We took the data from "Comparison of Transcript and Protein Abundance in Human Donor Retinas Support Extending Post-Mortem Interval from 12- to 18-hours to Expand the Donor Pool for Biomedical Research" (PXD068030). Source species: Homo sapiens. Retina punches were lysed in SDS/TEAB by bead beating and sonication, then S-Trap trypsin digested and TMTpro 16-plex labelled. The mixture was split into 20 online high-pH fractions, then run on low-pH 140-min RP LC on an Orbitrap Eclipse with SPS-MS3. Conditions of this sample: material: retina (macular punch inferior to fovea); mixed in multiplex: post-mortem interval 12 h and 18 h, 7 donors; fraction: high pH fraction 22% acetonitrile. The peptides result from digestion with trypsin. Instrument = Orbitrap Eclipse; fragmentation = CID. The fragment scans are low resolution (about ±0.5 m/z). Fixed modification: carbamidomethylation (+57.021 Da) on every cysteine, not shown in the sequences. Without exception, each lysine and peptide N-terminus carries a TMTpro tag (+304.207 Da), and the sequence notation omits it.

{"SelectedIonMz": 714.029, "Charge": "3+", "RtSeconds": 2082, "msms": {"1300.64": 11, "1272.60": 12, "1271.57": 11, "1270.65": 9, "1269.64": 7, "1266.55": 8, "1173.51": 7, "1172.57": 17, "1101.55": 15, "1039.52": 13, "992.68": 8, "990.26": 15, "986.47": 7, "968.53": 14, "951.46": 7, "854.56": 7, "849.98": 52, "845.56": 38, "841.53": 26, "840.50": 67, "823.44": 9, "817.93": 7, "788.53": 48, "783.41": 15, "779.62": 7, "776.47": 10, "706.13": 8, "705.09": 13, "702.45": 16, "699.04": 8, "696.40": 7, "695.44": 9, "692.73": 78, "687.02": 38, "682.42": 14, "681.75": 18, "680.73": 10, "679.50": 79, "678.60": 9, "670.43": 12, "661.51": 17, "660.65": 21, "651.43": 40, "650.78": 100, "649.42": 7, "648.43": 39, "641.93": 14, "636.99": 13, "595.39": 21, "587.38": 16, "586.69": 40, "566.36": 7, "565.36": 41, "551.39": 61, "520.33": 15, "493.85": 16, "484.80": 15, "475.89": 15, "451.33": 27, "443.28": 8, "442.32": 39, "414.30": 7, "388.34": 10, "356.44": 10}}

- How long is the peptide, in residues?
  Peptide length = 15 residues.

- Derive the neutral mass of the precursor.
  First m/z − 1.00728, then × 3: 2139.065 Da.

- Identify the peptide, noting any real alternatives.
  HPGDFGADAQGAM[Oxidation]NK (99%)

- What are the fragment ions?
  650.78 b10++; 679.50 b11++; 840.50 y5; 551.39 b8++; 849.98 y14++; 788.53 b13++; 565.36 y2; 586.69 b9++; 442.32 b1; 845.56 b14++; 451.33 y1; 841.53 y5 13C; 1172.57 b9; 493.85 b7++; 1101.55 b8; 783.41 y4; 484.80 y6++ or b7-H2O++; 520.33 y7++; 968.53 y6; 641.93 y10++ or b10-H2O++; 1039.52 y7; 670.43 b11-H2O++; 1300.64 b10; 356.44 b4++; 823.44 y5-NH3; 443.28 b1 13C; 566.36 y2 13C; 1173.51 b9 13C; 414.30 a1; 951.46 y6-NH3; 986.47 b7

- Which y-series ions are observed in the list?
  y1, y2, y4, y5, y6, y7 and y14.